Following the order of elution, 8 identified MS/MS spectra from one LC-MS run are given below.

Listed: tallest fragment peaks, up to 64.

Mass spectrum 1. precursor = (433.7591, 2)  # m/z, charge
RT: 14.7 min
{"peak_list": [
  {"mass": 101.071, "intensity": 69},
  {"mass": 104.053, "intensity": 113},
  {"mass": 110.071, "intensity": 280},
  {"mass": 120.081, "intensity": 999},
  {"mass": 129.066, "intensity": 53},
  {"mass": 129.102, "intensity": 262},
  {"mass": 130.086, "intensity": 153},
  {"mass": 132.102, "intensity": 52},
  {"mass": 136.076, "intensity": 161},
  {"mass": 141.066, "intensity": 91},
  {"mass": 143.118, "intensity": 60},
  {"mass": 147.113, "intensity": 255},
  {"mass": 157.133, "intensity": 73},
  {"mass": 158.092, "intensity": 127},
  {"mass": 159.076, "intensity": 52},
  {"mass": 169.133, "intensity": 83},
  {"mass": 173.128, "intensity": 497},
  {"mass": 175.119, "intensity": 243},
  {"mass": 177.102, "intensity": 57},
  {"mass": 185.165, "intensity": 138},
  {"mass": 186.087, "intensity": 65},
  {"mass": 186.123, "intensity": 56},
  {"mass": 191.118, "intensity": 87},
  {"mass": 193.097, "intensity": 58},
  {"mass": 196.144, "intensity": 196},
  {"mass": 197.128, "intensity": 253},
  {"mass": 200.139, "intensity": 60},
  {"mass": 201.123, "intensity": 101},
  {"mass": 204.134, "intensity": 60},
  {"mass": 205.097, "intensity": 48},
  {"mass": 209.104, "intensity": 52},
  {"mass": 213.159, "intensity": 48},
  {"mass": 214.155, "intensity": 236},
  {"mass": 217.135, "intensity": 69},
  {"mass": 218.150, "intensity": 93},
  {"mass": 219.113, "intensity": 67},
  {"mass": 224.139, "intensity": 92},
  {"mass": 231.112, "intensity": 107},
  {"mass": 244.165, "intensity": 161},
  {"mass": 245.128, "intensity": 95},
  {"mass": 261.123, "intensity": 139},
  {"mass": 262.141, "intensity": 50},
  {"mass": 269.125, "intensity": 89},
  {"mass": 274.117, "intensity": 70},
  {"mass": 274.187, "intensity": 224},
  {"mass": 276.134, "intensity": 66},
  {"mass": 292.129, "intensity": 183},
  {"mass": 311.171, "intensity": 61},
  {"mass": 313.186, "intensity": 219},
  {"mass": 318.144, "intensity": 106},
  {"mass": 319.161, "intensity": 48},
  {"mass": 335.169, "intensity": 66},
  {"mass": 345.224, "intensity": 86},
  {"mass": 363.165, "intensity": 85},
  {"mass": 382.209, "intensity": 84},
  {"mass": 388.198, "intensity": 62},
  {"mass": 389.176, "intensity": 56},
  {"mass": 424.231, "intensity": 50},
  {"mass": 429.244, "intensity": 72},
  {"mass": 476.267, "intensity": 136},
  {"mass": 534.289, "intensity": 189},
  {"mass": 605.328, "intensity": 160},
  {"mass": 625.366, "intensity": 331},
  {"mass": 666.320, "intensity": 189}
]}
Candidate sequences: {"QLPVNAPK": "95%"}
Molecular formula: C39H67N11O11
Calculated mass: 865.5022 Da
Error: +1.7 ppm
Matched intensity: 21%
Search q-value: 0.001
Termini: one end was not made by the enzyme
Peak identities: [(147.113, "y(1)"), (244.165, "y(2)"), (429.244, "y(4)"), (625.366, "y(6)"), (313.186, "y(6)^2+"), (129.102, "y(1)-H2O"), (130.086, "y(1)-NH3"), (224.139, "b(2)-H2O"), (101.071, "a(1)"), (214.155, "a(2)")]

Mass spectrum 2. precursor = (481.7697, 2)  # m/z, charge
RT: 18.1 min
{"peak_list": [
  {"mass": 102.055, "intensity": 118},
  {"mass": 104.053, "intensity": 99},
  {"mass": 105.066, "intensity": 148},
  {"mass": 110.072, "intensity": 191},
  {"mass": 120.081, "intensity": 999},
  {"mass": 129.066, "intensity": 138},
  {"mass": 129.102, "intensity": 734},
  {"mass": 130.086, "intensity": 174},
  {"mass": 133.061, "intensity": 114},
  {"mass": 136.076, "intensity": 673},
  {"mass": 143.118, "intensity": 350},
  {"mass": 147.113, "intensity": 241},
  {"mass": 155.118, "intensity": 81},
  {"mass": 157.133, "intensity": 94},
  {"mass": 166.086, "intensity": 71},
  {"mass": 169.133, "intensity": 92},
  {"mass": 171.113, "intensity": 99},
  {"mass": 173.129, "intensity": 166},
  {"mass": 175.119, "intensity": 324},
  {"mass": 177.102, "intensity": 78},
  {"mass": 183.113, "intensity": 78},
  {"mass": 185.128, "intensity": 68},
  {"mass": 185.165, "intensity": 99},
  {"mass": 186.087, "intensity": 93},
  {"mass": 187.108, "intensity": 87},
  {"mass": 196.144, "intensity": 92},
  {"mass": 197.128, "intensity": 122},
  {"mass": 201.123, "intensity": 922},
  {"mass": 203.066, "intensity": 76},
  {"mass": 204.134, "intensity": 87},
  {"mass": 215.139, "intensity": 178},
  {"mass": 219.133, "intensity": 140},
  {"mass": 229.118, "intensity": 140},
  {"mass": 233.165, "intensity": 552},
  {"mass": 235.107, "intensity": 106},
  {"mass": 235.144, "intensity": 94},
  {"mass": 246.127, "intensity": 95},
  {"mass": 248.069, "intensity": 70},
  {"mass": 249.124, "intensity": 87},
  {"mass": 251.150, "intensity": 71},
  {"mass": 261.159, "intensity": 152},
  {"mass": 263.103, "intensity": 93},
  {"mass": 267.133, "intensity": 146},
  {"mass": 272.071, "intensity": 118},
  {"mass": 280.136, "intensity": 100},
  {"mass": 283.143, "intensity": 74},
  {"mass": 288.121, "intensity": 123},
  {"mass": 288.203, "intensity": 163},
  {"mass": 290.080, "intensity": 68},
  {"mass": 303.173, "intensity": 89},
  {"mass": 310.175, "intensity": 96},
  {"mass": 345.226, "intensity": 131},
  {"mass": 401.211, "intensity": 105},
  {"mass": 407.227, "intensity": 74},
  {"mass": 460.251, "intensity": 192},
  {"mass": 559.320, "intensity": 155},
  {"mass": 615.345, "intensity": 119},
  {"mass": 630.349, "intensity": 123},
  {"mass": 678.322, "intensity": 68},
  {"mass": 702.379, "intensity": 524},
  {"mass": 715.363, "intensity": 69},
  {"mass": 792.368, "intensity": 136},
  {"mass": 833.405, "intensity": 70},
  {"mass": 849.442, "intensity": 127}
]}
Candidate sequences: {"IFSGPTGVGK": "99%"}
Molecular formula: C44H71N11O13
Calculated mass: 961.5233 Da
Error: +1.6 ppm
Matched intensity: 33%
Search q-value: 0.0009
Termini: one end was not made by the enzyme
Peak identities: [(147.113, "y(1)"), (204.134, "y(2)"), (615.345, "y(7)"), (702.379, "y(8)"), (849.442, "y(9)"), (261.159, "b(2)"), (129.102, "y(1)-H2O"), (130.086, "y(1)-NH3"), (187.108, "y(2)-NH3"), (233.165, "a(2)"), (120.081, "F immonium")]

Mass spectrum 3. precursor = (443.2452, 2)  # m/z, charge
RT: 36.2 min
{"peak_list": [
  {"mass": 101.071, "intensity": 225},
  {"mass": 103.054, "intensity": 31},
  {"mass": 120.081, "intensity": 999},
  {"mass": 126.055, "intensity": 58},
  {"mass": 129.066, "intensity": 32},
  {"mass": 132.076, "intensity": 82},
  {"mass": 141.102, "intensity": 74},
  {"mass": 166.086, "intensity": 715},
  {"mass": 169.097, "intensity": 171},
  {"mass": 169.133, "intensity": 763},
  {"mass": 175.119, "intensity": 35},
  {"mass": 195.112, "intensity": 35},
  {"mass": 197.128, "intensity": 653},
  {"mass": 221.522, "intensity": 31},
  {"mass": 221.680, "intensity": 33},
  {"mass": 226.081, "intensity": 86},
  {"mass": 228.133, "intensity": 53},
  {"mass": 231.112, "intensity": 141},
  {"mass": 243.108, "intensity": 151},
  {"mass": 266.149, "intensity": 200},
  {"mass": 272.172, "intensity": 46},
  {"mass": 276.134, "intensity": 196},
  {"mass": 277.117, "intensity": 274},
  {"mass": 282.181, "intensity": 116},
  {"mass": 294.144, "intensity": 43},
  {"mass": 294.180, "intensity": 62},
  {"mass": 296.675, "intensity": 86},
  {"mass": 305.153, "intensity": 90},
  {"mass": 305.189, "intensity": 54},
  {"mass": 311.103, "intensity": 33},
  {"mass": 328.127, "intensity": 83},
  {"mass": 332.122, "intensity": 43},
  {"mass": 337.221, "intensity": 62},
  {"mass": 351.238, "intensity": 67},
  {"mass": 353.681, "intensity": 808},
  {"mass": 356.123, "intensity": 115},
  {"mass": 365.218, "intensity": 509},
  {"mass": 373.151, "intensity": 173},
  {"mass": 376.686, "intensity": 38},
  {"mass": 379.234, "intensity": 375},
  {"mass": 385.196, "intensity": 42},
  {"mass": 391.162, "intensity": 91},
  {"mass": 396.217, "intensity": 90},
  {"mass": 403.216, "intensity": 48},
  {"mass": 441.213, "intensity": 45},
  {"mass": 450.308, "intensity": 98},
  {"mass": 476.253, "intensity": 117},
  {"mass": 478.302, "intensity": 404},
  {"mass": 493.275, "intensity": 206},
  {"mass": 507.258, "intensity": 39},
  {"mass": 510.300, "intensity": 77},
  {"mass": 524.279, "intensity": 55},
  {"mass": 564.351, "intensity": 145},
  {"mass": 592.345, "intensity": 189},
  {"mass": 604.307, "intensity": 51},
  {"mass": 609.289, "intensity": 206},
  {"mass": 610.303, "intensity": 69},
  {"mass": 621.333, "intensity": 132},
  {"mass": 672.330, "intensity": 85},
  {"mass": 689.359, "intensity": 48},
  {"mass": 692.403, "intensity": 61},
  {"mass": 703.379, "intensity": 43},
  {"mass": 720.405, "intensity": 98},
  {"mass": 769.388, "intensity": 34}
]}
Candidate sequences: {"VPPALNQF": "99%"}
Molecular formula: C42H64N10O11
Calculated mass: 884.4756 Da
Error: +0.3 ppm
Matched intensity: 71%
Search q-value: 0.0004
Termini: one end was not made by the enzyme
Peak identities: [(166.086, "y(1)"), (294.144, "y(2)"), (689.359, "y(6)"), (197.128, "b(2)"), (294.180, "b(3)"), (365.218, "b(4)"), (478.302, "b(5)"), (592.345, "b(6)"), (720.405, "b(7)"), (276.134, "y(2)-H2O"), (277.117, "y(2)-NH3"), (391.162, "y(3)-NH3"), (672.330, "y(6)-NH3"), (769.388, "y(7)-NH3"), (703.379, "b(7)-NH3"), (169.133, "a(2)"), (337.221, "a(4)"), (450.308, "a(5)"), (564.351, "a(6)"), (141.102, "int(PA-CO)"), (169.097, "int(PA)"), (195.112, "int(PP)"), (228.133, "int(LN)"), (243.108, "int(NQ)"), (266.149, "int(PPA)"), (282.181, "int(PAL)"), (379.234, "int(PPAL)"), (493.275, "int(PPALN)"), (524.279, "int(PALNQ)"), (621.333, "int(PPALNQ)"), (101.071, "Q immonium"), (120.081, "F immonium")]

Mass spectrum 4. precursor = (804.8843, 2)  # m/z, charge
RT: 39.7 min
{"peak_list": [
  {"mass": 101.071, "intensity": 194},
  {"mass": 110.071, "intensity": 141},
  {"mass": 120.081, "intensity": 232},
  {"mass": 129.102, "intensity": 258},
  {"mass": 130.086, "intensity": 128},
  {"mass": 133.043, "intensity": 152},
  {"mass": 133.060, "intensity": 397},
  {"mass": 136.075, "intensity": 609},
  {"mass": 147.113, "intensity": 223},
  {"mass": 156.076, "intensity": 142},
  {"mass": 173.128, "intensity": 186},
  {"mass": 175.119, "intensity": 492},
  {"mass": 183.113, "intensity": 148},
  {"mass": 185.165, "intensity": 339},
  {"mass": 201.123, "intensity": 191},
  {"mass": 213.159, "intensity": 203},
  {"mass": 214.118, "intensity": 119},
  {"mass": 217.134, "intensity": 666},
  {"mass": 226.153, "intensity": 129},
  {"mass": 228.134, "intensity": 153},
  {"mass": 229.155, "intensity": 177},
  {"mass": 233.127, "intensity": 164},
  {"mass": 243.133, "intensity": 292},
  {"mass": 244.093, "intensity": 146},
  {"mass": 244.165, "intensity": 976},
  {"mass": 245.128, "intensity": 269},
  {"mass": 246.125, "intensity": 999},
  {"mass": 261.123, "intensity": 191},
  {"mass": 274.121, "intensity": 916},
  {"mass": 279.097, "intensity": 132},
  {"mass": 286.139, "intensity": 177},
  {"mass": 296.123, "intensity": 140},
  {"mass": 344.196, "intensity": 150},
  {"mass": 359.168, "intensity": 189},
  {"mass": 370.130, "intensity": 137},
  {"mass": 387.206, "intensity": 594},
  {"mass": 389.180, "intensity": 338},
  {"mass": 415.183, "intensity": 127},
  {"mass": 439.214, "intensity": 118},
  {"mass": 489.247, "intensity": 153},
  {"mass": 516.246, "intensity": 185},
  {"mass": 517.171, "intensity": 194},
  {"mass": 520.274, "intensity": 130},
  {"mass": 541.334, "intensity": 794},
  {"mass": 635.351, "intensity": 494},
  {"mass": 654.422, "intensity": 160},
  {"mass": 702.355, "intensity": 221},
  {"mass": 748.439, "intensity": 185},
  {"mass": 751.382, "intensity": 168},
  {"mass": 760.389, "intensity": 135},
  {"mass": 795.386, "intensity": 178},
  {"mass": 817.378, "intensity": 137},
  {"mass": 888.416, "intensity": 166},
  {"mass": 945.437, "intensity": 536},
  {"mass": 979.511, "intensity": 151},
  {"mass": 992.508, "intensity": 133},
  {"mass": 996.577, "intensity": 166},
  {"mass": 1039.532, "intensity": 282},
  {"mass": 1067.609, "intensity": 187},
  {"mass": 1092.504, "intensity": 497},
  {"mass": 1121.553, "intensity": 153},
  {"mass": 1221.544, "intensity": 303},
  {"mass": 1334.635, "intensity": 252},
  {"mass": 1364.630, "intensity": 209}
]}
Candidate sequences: {"C(+57.02)LLEFGADVNAQDR selected as M+1": "99%"}
Molecular formula: C67H106N20O24S
Calculated mass: 1606.7410 Da
Matched intensity: 35%
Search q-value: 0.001
Protein match: Serine/threonine-protein kinase VIK (VIK, Q9XI87)
Peak identities: [(175.119, "y(1)"), (702.355, "y(6)"), (817.378, "y(7)"), (888.416, "y(8)"), (945.437, "y(9)"), (1092.504, "y(10)"), (1221.544, "y(11)"), (1334.635, "y(12)"), (274.121, "b(2)"), (387.206, "b(3)"), (516.246, "b(4)"), (133.043, "a(1)"), (246.125, "a(2)"), (244.093, "int(GAD)"), (286.139, "int(ADV)"), (101.071, "Q immonium"), (120.081, "F immonium")]

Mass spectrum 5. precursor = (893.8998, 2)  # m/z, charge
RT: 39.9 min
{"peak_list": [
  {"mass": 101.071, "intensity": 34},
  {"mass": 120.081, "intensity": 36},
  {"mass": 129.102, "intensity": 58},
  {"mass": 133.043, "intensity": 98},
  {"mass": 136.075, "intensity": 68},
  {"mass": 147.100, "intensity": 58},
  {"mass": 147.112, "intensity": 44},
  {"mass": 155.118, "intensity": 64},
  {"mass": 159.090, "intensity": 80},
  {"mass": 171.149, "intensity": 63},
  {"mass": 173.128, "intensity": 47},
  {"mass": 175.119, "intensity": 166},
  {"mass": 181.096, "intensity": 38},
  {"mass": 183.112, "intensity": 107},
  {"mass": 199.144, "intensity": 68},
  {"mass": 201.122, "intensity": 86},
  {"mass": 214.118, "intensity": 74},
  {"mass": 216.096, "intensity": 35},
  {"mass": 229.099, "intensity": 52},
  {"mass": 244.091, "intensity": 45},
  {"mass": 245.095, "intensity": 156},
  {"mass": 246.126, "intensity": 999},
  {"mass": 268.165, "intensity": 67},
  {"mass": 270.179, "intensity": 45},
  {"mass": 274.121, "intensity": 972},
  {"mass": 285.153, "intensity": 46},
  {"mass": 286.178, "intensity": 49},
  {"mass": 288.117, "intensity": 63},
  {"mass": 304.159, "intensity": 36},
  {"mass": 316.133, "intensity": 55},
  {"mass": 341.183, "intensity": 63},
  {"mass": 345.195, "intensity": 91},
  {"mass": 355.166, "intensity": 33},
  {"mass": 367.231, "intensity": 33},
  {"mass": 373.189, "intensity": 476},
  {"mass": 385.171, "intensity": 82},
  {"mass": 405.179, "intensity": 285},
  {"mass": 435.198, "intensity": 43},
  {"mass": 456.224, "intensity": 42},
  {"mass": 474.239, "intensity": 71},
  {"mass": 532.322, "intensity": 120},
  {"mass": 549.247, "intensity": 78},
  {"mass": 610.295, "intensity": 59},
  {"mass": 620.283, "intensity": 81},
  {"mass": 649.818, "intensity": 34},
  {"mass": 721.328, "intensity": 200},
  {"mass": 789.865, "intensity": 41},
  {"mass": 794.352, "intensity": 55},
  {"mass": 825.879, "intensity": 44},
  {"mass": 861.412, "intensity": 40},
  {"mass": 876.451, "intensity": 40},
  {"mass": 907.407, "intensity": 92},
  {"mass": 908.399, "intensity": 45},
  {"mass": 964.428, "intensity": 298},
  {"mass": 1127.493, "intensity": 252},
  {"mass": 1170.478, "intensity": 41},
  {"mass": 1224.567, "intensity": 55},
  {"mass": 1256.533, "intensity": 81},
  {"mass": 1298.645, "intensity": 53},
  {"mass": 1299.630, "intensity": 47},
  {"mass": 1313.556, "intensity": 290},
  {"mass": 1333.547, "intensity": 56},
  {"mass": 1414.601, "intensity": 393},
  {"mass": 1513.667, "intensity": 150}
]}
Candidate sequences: {"C(+57.02)LVTGEYGWTANMER": "99%"}
Molecular formula: C76H115N21O25S2
Calculated mass: 1785.7814 Da
Error: +2.0 ppm
Matched intensity: 70%
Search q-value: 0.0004
Termini: one end was not made by the enzyme
Peak identities: [(175.119, "y(1)"), (304.159, "y(2)"), (435.198, "y(3)"), (549.247, "y(4)"), (620.283, "y(5)"), (721.328, "y(6)"), (907.407, "y(7)"), (964.428, "y(8)"), (1127.493, "y(9)"), (1256.533, "y(10)"), (1313.556, "y(11)"), (1414.601, "y(12)"), (1513.667, "y(13)"), (274.121, "b(2)"), (373.189, "b(3)"), (474.239, "b(4)"), (456.224, "b(4)-H2O"), (133.043, "a(1)"), (246.126, "a(2)"), (345.195, "a(3)"), (173.128, "int(VT-CO)"), (183.112, "int(VT-H2O)"), (201.122, "int(VT)"), (288.117, "int(TGE)"), (136.075, "Y immonium"), (159.090, "W immonium")]

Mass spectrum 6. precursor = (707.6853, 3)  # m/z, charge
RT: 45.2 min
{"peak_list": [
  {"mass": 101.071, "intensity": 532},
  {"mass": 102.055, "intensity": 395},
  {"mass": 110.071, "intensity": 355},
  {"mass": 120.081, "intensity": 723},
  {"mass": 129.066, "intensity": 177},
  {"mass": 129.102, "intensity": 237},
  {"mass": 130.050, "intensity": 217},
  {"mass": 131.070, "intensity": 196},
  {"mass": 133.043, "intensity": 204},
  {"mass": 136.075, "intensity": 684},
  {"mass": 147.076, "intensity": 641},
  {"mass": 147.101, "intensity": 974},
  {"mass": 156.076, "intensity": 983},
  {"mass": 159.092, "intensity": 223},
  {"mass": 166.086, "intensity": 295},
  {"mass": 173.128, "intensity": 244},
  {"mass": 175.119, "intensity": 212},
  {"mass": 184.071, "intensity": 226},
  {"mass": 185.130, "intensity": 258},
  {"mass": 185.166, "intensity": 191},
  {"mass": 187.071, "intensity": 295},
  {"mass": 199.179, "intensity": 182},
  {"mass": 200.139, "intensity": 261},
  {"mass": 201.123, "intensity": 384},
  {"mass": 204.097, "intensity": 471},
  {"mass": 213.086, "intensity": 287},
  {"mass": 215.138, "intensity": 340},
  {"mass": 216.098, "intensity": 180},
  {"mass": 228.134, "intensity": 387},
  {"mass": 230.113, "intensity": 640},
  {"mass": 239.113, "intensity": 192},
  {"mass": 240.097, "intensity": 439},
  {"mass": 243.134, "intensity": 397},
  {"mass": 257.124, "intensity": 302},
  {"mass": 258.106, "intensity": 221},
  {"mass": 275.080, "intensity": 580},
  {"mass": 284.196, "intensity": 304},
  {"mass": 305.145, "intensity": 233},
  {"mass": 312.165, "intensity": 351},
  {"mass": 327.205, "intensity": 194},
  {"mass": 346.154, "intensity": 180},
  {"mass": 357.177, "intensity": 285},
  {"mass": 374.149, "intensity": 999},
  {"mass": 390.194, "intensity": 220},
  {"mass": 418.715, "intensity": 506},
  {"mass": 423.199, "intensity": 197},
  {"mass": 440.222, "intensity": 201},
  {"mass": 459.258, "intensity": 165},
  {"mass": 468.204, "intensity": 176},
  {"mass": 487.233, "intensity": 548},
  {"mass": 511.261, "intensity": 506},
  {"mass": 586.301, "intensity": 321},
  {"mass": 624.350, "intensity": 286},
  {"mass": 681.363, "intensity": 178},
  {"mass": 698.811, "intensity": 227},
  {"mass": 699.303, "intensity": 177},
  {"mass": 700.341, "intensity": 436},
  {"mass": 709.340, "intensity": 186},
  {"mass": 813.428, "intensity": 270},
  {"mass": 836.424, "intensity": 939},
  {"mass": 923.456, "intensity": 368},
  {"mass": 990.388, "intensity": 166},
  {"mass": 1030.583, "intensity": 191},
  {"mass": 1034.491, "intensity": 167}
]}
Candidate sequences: {"C(+57.02)NVLVNIEQQSPDIAQGVH": "99%"}
Molecular formula: C89H145N27O31S
Calculated mass: 2120.0321 Da
Error: +1.0 ppm
Matched intensity: 45%
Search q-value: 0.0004
Protein match: S-adenosylmethionine synthase 3 (METK3, Q9SJL8)
Termini: one end was not made by the enzyme
Peak identities: [(156.076, "y(1)"), (312.165, "y(3)"), (440.222, "y(4)"), (511.261, "y(5)"), (624.350, "y(6)"), (836.424, "y(8)"), (418.715, "y(8)^2+"), (923.456, "y(9)"), (275.080, "b(2)"), (374.149, "b(3)"), (487.233, "b(4)"), (586.301, "b(5)"), (700.341, "b(6)"), (813.428, "b(7)"), (423.199, "y(4)-NH3"), (1034.491, "y(10)-NH3"), (133.043, "a(1)"), (346.154, "a(3)"), (257.124, "int(AQG)"), (327.205, "int(NVL)"), (357.177, "int(NIE)"), (101.071, "Q immonium"), (102.055, "E immonium"), (110.071, "H immonium")]

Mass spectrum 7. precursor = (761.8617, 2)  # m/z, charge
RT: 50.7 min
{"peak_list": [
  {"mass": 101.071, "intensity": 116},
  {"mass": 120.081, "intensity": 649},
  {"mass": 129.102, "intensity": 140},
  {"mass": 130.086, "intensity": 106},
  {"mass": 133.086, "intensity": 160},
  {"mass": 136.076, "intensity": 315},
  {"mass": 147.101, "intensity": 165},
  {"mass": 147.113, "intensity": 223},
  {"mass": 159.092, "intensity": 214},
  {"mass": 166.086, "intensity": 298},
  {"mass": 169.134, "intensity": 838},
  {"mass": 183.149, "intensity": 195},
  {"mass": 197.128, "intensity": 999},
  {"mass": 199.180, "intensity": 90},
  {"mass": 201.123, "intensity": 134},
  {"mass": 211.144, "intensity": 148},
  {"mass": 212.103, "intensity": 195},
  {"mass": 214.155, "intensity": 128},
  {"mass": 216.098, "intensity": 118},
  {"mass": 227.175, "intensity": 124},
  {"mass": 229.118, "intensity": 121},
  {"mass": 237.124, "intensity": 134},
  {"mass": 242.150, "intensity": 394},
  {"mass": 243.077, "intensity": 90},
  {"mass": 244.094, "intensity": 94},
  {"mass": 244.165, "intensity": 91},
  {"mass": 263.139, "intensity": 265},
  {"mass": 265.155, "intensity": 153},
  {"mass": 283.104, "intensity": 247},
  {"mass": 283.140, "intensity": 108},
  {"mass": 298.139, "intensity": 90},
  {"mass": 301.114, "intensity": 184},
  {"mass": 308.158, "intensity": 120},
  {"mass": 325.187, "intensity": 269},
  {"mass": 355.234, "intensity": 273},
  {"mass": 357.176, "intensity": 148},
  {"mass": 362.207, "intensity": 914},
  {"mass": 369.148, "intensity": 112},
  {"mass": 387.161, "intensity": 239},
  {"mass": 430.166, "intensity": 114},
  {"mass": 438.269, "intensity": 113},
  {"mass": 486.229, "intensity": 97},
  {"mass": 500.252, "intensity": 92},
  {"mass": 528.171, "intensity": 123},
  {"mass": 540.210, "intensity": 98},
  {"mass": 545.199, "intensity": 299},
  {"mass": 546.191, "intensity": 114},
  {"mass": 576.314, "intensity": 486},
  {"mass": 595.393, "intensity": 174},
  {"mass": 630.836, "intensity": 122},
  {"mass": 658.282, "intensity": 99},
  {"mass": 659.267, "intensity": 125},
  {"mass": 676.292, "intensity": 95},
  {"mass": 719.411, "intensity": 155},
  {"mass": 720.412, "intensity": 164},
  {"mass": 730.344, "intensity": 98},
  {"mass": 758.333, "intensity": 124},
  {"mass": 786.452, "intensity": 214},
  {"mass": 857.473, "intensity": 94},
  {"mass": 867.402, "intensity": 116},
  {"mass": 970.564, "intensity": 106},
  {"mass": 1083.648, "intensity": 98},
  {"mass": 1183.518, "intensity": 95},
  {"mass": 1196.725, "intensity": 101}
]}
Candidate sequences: {"EGNFDLVGNNTPVF": "90%"}
Molecular formula: C68H99N17O23
Calculated mass: 1521.7100 Da
Error: -0.7 ppm
Matched intensity: 27%
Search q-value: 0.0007
Termini: one end was not made by the enzyme
Peak identities: [(166.086, "y(1)"), (265.155, "y(2)"), (362.207, "y(3)"), (301.114, "b(3)"), (676.292, "b(6)"), (283.104, "b(3)-H2O"), (545.199, "b(5)-H2O"), (658.282, "b(6)-H2O"), (659.267, "b(6)-NH3"), (758.333, "b(7)-NH3"), (387.161, "int(GNNT)"), (120.081, "F immonium")]

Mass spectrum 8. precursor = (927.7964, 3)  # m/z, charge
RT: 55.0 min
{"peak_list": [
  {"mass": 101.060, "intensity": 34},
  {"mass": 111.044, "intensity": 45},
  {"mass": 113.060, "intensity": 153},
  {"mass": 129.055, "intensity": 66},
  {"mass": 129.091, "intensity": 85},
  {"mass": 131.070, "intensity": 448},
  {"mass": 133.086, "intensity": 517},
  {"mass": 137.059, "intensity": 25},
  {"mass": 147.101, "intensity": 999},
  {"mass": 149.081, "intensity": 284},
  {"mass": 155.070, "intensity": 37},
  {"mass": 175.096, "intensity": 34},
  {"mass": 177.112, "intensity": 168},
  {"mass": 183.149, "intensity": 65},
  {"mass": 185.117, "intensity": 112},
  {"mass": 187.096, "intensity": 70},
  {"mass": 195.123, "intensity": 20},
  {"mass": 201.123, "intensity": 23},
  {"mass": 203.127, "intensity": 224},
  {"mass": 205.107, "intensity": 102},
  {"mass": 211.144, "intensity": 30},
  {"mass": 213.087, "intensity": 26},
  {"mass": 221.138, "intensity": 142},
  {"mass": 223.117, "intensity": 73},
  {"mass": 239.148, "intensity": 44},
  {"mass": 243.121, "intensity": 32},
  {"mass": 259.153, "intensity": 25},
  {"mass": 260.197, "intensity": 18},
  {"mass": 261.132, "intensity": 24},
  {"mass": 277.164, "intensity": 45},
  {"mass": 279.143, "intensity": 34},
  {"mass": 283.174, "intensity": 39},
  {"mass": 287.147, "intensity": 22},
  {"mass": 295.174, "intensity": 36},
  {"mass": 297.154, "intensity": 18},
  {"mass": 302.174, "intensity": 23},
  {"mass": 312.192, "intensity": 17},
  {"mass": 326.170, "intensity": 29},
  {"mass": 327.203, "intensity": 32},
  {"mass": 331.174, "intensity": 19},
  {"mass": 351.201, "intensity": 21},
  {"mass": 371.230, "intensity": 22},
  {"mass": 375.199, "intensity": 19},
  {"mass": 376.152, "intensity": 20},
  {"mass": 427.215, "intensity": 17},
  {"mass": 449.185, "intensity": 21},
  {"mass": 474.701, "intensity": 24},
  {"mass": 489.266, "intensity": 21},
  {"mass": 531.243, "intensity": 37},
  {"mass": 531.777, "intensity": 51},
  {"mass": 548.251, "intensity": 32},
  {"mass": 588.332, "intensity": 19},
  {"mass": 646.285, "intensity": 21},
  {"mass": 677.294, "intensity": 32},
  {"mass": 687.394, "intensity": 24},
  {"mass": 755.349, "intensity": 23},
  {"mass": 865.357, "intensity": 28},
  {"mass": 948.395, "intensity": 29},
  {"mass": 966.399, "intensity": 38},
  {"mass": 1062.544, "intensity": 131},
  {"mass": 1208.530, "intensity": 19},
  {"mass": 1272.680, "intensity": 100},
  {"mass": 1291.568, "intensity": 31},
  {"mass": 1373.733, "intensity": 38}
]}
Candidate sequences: {"PGFM(+15.99)VEGMTLETVTPIPYDVVNDLK": "90%"}
Molecular formula: C125H197N27O40S2
Calculated mass: 2780.3653 Da
Error: +0.8 ppm
Matched intensity: 12%
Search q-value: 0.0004
Peak identities: [(260.197, "y(2)"), (489.266, "y(4)"), (588.332, "y(5)"), (1062.544, "y(9)"), (531.777, "y(9)^2+"), (1272.680, "y(11)"), (1373.733, "y(12)"), (449.185, "b(4)"), (548.251, "b(5)"), (677.294, "b(6)"), (865.357, "b(8)"), (966.399, "b(9)"), (1208.530, "b(11)"), (948.395, "b(9)-H2O"), (1291.568, "b(12)-H2O")]

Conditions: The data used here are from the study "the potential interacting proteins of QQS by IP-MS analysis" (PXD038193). Material from Arabidopsis thaliana was analysed. Recorded for this sample: material: anthers; time: flower stage 12-15; genotype: QQS overexpression (35S:QQS-GFP); extract: anti-GFP immunoprecipitation. Protease: trypsin. The instrument in this experiment was LTQ; ions were fragmented by HCD.